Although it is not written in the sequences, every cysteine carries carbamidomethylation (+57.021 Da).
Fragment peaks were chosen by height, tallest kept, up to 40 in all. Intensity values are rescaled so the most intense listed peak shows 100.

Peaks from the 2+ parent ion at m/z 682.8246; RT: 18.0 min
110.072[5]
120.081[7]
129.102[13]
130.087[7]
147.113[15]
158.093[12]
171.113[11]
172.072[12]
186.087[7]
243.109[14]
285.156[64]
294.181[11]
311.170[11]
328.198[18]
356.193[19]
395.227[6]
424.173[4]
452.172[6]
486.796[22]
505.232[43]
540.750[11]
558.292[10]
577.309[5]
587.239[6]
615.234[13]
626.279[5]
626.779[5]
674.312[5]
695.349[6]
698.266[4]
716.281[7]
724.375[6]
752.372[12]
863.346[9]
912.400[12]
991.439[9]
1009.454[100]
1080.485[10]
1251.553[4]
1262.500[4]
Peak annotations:
147.113,y1
294.181,y2
395.227,y3
558.292,y4
695.349,y5
752.372,y6
912.400,y7
1009.454,y8
505.232,y8(2+)
1080.485,y9
540.750,y9(2+)
1251.553,y11
626.279,y11(2+)
171.113,b2
285.156,b3
356.193,b4
129.102,y1-18
130.087,y1-17
991.439,y8-18
328.198,a4
674.312,precursor-17(2+)
158.093,internal-NA-28
172.072,internal-GN
186.087,internal-NA
243.109,internal-GNA
452.172,internal-PCGH
615.234,internal-PCGHY
716.281,internal-PCGHYT
110.072,immonium H
120.081,immonium F
626.779,y11(2+) iso1
Best candidate: LGNAPCGHYTFK
How sure: 99%
Mods: only the fixed ones
Chemical formula: C61H89N17O17S
Calculated monoisotopic mass: 1363.6343 Da
Mass error: +0.2 ppm
Share of listed intensity explained: 87%
Bond coverage: 11 of 11
Protein match: Large ribosomal subunit protein mL46 (MRPL46, Q9H2W6)
Location: 205-216
Protein's organism: Homo sapiens
Neutral mass: 1363.635 Da
Stretches of unproven order: none

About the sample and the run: The sample under study is from Homo sapiens. Experimental condition: run type: fraction series; strain: Hep3B; material: cells; health: hepatocellular carcinoma; method: Q Exactive, data-dependent LC-MS/MS; fraction: fraction 5. Peptides were fragmented with HCD.